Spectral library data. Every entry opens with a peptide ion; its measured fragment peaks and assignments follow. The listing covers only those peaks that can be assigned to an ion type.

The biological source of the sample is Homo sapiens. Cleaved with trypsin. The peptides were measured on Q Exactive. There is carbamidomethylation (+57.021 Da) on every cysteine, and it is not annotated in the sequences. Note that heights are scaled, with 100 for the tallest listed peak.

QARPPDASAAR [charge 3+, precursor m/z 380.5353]
175.12, int 50 y(1); 183.08, int 4 b(2)-NH3
213.09, int 6 PD internal; 229.13, int 7 y(2)-NH3
246.16, int 19 y(2); 310.14, int 17 PPD internal
317.19, int 52 y(3); 324.17, int 61 b(6)-H2O²⁺
339.18, int 100 b(3)-NH3; 374.53, int 71 p-H2O³⁺
392.70, int 14 y(8)²⁺; 404.23, int 54 y(4)
436.23, int 33 b(4)-NH3; 438.72, int 6 b(9)-H2O²⁺
470.75, int 8 y(9)²⁺; 475.26, int 63 y(5)
506.27, int 26 y(10)²⁺; 590.29, int 19 y(6)
648.31, int 79 b(6)-NH3; 784.40, int 17 y(8)
Probability correct: 0.99

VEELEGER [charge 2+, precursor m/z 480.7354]
158.09, int 10 y(1)-NH3; 175.12, int 39 y(1)
187.07, int 7 EG internal; 201.12, int 75 a(2)
229.12, int 41 b(2); 344.16, int 6 y(3)-NH3
358.16, int 11 b(3); 361.18, int 41 y(3)
472.21, int 8 y(4)-H2O; 490.22, int 32 y(4)
603.31, int 46 y(5); 714.34, int 19 y(6)-H2O
732.35, int 100 y(6); 843.38, int 14 y(7)-H2O
861.39, int 45 y(7)
Probability correct: 0.99

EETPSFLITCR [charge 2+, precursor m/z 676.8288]
120.08, int 30 immonium F; 157.10, int 9 PS-CO internal
167.08, int 8 PS-H2O internal; 175.12, int 25 y(1)
185.09, int 26 PS internal; 231.10, int 27 a(2)
241.08, int 9 b(2)-H2O; 259.09, int 37 b(2)
436.20, int 32 y(3); 445.24, int 8 PSFL internal
497.26, int 10 y(8)²⁺; 549.28, int 41 y(4)
662.37, int 44 y(5); 809.43, int 47 y(6)
896.46, int 34 y(7); 993.52, int 100 y(8)
Probability correct: 0.99